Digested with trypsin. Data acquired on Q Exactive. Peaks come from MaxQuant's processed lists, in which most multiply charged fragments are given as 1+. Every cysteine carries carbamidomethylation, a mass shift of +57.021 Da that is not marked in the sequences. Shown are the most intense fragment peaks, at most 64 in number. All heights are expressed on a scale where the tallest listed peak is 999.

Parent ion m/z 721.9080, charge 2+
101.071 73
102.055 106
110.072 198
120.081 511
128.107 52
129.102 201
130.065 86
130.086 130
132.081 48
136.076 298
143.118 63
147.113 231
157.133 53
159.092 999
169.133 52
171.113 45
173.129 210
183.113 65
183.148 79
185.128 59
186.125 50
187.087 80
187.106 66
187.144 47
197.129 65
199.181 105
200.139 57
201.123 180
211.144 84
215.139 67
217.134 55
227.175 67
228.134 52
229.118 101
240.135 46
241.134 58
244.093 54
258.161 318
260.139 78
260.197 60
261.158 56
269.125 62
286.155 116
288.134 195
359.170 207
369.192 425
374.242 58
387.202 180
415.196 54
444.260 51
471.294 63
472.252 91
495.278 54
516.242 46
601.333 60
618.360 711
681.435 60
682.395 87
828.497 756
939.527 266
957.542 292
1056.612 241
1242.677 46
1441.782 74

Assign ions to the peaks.
* 102.055 = immonium E
* 120.081 = immonium F
* 129.102 = y1-H2O
* 130.086 = y1-NH3
* 147.113 = y1
* 159.092 = immonium W
* 173.129 = a2
* 183.113 = b2-H2O
* 183.148 = int(PL-CO)
* 200.139 = int(NI-CO)
* 201.123 = b2
* 211.144 = int(PL)
* 228.134 = int(NI)
* 229.118 = int(VE)
* 258.161 = int(WV-CO)
* 260.139 = int(TW-CO)
* 260.197 = y2
* 286.155 = int(WV)
* 288.134 = int(TW)
* 359.170 = int(PFN)
* 369.192 = b3-H2O
* 374.242 = y3
* 387.202 = b3
* 415.196 = int(WVE)
* 472.252 = int(LPFN)
* 516.242 = int(TWVE)
* 601.333 = y5-NH3
* 618.360 = y5
* 682.395 = int(PLPFNI)
* 828.497 = y7
* 939.527 = y8-H2O
* 957.542 = y8
* 1056.612 = y9
* 1242.677 = y10

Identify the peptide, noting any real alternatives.
VTWVEPLPFNIK
Estimated confidence: very strong

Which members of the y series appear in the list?
y1, y2, y3, y5, y7, y8, y9 and y10.

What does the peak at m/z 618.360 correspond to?
At m/z 618.360 the ion is y5, which denotes the last 5 residues (PFNIK), charge 1+.

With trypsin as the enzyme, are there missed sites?
None present.

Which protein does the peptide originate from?
Platelet-derived growth factor receptor alpha isoform X1 (pdgfra, A0AC58I2A3), residues 68 to 79.